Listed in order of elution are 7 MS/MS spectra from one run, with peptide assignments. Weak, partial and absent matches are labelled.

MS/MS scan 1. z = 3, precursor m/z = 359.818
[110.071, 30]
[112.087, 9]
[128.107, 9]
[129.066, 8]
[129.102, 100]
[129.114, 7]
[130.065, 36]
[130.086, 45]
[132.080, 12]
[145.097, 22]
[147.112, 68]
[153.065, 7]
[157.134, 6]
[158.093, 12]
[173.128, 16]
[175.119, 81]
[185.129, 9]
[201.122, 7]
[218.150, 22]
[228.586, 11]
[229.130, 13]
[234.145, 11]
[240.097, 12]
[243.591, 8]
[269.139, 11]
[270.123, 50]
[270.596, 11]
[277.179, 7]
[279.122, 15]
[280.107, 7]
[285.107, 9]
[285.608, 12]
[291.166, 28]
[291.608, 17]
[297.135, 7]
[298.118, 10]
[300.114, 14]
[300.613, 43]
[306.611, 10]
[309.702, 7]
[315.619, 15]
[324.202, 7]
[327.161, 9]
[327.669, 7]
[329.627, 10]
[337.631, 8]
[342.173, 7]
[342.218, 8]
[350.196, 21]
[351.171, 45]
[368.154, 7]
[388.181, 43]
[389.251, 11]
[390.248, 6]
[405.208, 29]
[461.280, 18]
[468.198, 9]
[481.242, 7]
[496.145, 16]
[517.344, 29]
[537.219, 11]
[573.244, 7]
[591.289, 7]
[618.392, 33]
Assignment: no confident match

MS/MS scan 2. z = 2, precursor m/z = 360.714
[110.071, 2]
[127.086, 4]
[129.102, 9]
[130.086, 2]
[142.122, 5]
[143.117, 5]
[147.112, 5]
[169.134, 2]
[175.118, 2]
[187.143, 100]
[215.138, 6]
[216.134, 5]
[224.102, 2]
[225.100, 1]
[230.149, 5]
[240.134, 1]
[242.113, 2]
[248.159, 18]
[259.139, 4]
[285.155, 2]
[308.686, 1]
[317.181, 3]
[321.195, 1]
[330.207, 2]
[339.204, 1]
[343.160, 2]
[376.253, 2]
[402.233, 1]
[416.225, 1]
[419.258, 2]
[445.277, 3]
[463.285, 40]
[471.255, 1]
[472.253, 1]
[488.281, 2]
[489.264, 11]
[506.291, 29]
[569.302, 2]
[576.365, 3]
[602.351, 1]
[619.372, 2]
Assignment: no reliable match

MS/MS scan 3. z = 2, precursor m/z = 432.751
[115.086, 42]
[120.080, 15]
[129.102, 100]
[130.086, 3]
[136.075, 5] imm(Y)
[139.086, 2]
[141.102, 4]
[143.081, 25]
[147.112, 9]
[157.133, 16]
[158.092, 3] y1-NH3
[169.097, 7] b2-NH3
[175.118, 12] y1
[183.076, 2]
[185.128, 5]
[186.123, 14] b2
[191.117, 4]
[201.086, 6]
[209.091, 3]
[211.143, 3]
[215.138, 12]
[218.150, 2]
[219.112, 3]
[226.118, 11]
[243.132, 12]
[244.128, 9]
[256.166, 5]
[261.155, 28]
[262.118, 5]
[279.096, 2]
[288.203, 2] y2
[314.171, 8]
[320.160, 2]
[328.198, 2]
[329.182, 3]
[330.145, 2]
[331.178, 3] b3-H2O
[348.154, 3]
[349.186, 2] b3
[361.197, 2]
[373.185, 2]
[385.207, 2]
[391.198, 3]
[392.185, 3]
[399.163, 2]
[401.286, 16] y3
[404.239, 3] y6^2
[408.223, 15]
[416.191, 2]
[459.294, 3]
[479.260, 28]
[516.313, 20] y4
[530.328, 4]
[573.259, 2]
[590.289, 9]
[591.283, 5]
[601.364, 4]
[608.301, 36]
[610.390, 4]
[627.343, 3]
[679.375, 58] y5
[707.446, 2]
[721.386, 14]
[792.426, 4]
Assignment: GKYDLLR (95%)
PTMs: none | Matched intensity: 23% | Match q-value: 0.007 | Protein match: Small ribosomal subunit protein mS22 (MRPS22, P82650)

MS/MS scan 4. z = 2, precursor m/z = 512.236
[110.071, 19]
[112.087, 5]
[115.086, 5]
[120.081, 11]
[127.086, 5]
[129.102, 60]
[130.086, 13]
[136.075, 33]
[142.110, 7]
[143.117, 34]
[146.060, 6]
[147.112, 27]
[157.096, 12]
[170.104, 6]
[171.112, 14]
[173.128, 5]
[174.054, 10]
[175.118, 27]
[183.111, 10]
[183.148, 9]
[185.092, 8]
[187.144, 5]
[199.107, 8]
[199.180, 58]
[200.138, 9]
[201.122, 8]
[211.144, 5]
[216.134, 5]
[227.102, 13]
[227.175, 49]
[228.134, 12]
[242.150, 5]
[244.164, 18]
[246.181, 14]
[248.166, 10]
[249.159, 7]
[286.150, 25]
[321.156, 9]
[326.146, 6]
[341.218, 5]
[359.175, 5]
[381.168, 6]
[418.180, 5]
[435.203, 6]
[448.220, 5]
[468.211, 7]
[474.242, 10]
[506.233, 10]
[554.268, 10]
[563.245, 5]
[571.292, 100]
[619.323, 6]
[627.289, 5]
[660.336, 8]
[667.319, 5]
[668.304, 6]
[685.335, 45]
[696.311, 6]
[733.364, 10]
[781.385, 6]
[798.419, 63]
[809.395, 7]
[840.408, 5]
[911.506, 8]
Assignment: no confident match

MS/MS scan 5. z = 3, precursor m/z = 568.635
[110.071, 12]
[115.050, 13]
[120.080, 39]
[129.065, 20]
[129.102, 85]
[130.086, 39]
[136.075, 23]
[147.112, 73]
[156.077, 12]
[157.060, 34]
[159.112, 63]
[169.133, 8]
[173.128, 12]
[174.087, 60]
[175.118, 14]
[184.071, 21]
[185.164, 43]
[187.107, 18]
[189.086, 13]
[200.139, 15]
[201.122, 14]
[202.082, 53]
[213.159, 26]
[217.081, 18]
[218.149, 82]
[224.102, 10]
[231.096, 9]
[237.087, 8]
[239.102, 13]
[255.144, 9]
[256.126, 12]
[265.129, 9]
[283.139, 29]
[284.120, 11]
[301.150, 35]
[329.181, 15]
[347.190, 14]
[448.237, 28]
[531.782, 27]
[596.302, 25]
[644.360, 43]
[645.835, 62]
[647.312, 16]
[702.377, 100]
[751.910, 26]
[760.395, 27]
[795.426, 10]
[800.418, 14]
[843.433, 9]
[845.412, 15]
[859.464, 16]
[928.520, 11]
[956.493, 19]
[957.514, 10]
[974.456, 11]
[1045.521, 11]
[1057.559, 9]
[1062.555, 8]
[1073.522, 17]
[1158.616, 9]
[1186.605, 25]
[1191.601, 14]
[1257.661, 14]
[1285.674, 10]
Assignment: no peptide assigned

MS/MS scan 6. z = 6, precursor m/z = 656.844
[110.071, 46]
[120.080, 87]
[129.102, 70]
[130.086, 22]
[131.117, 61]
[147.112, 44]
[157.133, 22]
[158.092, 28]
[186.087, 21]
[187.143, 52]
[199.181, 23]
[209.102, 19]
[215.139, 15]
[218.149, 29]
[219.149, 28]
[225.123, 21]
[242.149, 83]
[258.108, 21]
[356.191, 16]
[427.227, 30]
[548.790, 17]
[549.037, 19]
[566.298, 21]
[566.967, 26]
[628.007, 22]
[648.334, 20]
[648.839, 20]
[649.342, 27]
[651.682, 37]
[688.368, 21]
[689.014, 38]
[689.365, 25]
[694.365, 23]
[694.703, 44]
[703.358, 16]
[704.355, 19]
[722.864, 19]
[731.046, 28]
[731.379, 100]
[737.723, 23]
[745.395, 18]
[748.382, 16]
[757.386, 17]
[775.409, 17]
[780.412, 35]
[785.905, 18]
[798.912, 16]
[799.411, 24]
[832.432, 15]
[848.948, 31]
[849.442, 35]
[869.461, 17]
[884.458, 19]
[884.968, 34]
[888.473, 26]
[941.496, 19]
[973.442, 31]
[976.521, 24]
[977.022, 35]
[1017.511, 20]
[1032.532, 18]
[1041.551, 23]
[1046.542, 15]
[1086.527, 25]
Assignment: no reliable match

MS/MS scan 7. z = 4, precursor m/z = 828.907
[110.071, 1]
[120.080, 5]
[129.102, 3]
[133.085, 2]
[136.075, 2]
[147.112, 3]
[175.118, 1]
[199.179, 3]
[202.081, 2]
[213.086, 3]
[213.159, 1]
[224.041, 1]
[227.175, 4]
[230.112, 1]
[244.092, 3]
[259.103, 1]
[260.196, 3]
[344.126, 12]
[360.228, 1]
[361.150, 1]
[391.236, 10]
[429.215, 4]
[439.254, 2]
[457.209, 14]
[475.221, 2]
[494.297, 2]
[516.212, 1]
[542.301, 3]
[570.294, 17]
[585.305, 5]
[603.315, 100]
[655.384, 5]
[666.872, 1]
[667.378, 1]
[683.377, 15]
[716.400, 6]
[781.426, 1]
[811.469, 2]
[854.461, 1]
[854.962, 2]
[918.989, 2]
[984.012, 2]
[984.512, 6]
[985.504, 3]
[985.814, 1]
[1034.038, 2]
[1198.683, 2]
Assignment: unknown

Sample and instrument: The sample derives from Homo sapiens. RIPA lysis, anti-FLAG M2 bead immunoprecipitation, FASP trypsin digestion; nanoLC (C18, 60 min gradient) on Orbitrap Exploris 480 with FAIMS (-40/-60 V), DDA HCD, label-free. For digestion, trypsin was used. Instrument and fragmentation method: Orbitrap Exploris 480, HCD.